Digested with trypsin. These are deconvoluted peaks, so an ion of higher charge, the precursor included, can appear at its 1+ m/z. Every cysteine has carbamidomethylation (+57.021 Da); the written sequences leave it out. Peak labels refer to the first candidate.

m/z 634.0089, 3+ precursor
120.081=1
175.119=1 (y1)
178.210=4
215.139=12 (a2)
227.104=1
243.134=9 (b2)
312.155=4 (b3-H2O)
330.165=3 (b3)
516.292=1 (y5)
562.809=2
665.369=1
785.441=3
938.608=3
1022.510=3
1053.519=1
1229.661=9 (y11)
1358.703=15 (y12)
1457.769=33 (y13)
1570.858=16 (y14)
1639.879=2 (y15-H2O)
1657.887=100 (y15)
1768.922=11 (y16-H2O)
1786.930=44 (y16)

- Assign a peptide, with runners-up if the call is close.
  IESIVESLRDELAAAQR - almost certain, 99%

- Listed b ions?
  b2 and b3.